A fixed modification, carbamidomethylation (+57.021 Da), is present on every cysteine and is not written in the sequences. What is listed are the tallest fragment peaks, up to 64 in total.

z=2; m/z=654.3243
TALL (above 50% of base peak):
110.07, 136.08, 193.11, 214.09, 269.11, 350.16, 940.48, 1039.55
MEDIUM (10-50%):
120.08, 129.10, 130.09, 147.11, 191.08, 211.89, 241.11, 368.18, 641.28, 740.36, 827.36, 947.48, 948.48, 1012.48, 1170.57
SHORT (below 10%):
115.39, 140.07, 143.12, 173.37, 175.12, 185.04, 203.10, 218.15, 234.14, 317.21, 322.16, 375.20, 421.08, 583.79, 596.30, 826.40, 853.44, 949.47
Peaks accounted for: 147.11 y_1 +K, 218.15 y_2 +A, 596.30 y_6, 740.36 y_8 +GS, 853.44 y_9 +L, 940.48 y_10 +S, 1039.55 y_11 +V, 1170.57 y_12 +M, 269.11 b_2 +HM, 368.18 b_3 +V, 826.40 b_9, 129.10 y_1-18, 130.09 y_1-17, 350.16 b_3-18, 241.11 a_2, 110.07 immonium H, 136.08 immonium Y
First choice: HMVSLGSGGYTAK - 99%
Mass error: +0.1 ppm; Cleavages seen: 9 of 12; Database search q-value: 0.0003; Order not fixed by the main ion series: G6-S7, Y10-T11

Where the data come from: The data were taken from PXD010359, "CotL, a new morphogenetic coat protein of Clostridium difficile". The sample under study is from Clostridioides difficile 630. Sample conditions: strain: 630; material: spores; extract: total spore proteins, urea 8 M. The proteins were cleaved with trypsin. For these measurements the instrument was Q Exactive HF and fragmentation was done by HCD.